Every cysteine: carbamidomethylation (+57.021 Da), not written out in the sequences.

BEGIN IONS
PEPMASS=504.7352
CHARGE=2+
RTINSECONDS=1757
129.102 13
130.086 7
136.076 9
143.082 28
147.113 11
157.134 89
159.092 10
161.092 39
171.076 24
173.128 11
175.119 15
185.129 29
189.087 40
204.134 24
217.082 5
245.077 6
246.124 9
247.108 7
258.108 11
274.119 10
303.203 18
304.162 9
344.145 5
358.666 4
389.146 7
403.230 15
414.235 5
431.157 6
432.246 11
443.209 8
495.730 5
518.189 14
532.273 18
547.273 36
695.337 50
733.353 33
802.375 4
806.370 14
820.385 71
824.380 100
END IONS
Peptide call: STSWDEVGK [99%]
Mods: none; Elemental formula: C43H65N11O17; Monoisotopic mass: 1007.4560 Da; Bonds covered: 7 of 8; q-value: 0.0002; Protein match: Fibronectin domain-containing lipoprotein (SMUL_0845, A0AA86AM29); Organism: Sulfurospirillum multivorans; Observed mass: 1007.456 Da
Fragment assignments:
- 129.102: y1-H2O
- 130.086: y1-NH3
- 147.113: y1
- 159.092: imm(W)
- 161.092: a2
- 171.076: b2-H2O
- 189.087: b2
- 204.134: y2
- 217.082: internal DE-CO
- 245.077: internal DE
- 246.124: internal SW-CO
- 258.108: b3-H2O
- 274.119: internal SW
- 303.203: y3
- 344.145: internal DEV
- 358.666: y6-NH3++
- 389.146: internal SWD
- 414.235: y4-H2O
- 431.157: internal WDE
- 432.246: y4
- 495.730: parent-H2O++
- 518.189: internal SWDE
- 547.273: y5
- 733.353: y6
- 802.375: y7-H2O
- 820.385: y7

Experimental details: Species listed for the study: Sulfurospirillum multivorans and Sulfurospirillum cavolei NBRC 109482. Experimental condition: material: cells; extract: crude extract, short SDS gel cleanup. Peptides were generated by digestion with trypsin. Acquired on Orbitrap Fusion with HCD.